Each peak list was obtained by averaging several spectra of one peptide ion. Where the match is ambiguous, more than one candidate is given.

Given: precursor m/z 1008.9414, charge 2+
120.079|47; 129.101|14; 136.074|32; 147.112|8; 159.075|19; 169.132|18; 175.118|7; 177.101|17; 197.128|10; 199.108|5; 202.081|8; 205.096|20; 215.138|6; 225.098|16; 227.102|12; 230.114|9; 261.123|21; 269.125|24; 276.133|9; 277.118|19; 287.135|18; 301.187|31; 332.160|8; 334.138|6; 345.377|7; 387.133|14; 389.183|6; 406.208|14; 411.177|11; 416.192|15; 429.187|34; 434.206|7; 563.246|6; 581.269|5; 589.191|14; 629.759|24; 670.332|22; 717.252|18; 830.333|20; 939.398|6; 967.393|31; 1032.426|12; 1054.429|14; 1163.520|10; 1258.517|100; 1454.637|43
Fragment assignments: 205.096 -> y1+ +W, 429.187 -> y3+ +HS, 670.332 -> y6+ +GAI, 1032.426 -> y9+ +C[Carbamidomethyl]SD, 1258.517 -> y11+ +PE, 629.759 -> y11++, 1454.637 -> y13+ +PV, 159.075 -> b2+ +SA, 230.114 -> b3+ +A, 287.135 -> b4+ +G, 434.206 -> b5+ +F, 563.246 -> b6+ +E, 411.177 -> y3-H2O+, 269.125 -> b4-H2O+, 416.192 -> b5-H2O+, 406.208 -> a5+, 169.132 -> int(PV-CO), 197.128 -> int(PV), 199.108 -> int(EP-CO), 225.098 -> int(HS), 227.102 -> int(EP), 276.133 -> int(AGF), 277.118 -> int(FE), 334.138 -> int(GFE), 387.133 -> int(PEC[Carbamidomethyl]), 589.191 -> int(PEC[Carbamidomethyl]SD), 120.079 -> imm(F)
Best hit: SAAGFEPVPEC[Carbamidomethyl]SDGAIHSW
Assignment confidence: high
Next best: none
PTMs: carbamidomethylation on C11; Monoisotopic mass: 2015.8683 Da; Cleavages seen: 10 of 18; Protein's organism: Homo sapiens; Residues whose order the peaks leave open: S1-A2, P7-V8, P9-E10, C11-D13, G14-I16, H17-S18

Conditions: The sample derives from Homo sapiens. The spectra were recorded with HCD fragmentation.